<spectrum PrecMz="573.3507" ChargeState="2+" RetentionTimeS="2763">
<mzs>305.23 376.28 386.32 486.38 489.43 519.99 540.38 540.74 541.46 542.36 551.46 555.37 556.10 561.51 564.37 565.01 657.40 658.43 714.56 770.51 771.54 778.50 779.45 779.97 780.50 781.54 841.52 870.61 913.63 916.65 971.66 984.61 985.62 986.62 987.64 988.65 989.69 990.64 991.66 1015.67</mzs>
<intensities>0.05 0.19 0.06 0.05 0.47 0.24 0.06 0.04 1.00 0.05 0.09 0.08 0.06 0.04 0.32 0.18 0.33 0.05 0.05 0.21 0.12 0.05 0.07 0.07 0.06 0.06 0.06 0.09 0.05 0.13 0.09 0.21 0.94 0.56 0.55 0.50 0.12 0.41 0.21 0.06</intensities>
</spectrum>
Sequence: [+304.2071]-AIPQGVTR, almost certain
PTMs: a TMTpro tag on the N-terminus
Formula: C44[13C]7H89N13[15N]2O14
Bonds covered: 6 of 7
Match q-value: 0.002
From protein: La-related protein 4 (LARP4, Q71RC2)
Taxon: Homo sapiens
Measured neutral mass: 1144.687 Da
Identified fragments: 376.28 b1+, 489.43 b2+, 564.37 parent-H2O++, 657.40 y6+, 658.43 y6+ 13C, 714.56 b4+, 770.51 y7+, 771.54 b5+, 870.61 b6+, 971.66 b7+

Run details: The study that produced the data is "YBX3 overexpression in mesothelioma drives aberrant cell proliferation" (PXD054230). Biological source: Homo sapiens. Sample conditions: material: cultured cells; extract: OOPS interface (RNA-bound proteins); mixed conditions: mesothelioma patient-derived cell lines 7T, 8T, 13T and healthy primary control cells. Proteins were subjected to digestion with trypsin. For these measurements the instrument was Orbitrap Fusion Lumos and fragmentation was done by CID. The fragment scans are low resolution (about ±0.5 m/z).